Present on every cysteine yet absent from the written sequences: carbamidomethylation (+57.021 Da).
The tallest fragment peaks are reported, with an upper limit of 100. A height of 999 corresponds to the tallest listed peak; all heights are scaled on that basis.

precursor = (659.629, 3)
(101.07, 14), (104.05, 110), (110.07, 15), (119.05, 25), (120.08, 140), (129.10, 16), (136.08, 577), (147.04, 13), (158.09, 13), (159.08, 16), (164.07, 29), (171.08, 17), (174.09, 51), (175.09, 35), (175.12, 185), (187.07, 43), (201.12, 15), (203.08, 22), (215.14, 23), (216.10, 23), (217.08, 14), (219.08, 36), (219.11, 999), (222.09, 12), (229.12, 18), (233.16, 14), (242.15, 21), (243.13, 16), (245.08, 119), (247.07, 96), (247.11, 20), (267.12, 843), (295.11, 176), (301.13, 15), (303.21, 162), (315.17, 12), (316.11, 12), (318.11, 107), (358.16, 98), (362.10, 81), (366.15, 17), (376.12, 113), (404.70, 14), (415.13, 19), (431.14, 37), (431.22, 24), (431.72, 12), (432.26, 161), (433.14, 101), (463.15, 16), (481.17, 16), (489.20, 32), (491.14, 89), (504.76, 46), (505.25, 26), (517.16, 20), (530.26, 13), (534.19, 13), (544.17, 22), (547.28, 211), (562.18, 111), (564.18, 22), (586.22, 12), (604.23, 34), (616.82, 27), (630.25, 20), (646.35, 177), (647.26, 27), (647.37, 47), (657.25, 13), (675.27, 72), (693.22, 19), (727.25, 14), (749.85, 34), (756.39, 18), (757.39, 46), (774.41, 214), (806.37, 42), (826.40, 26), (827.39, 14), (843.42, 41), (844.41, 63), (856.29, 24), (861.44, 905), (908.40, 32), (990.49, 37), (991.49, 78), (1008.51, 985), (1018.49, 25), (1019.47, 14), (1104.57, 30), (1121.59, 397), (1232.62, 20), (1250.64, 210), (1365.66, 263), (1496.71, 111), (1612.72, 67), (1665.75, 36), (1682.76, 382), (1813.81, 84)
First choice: YMADMDELFSQVDEKR (almost certain)
Modified residues: none
Molecular formula: C84H129N21O30S2
Calculated monoisotopic mass: 1975.8656 Da
Explained intensity: 79%
Backbone bonds with an ion: 15 of 15
Measured neutral mass: 1975.865 Da
Explained peaks:
ion	m/z
y1	175.12
y2	303.21
y3	432.26
y4	547.28
y5	646.35
y6	774.41
y7	861.44
y7²⁺	431.22
y8	1008.51
y8²⁺	504.76
y9	1121.59
y10	1250.64
y11	1365.66
y12	1496.71
y13²⁺	806.37
y14	1682.76
y15	1813.81
b2	295.11
b3	366.15
b4	481.17
b7	856.29
y1-NH3	158.09
y4-NH3	530.26
y5-NH3²⁺	315.17
y6-H2O	756.39
y6-NH3	757.39
y7-NH3	844.41
y8-H2O	990.49
y8-NH3	991.49
y9-NH3	1104.57
y10-H2O	1232.62
y10-H2O²⁺	616.82
y14-NH3	1665.75
a2	267.12
int AD-CO	159.08
int AD	187.07
int MA	203.08
int EL-CO	215.14
int SQ	216.10
int DE-CO	217.08
int DM-CO	219.08
int EL	243.13
int DE	245.08
int DM	247.07
int MAD	318.11
int DEL	358.16
int DMD	362.10
int MDE	376.12
int ADMD	433.14
int MDEL	489.20
int DMDE	491.14
immonium Q	101.07
immonium M	104.05
immonium F	120.08
immonium Y	136.08

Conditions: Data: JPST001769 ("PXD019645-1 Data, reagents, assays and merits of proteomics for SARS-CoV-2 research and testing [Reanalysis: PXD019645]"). The proteins underwent trypsin digestion. For these measurements the instrument was Orbitrap Fusion Lumos.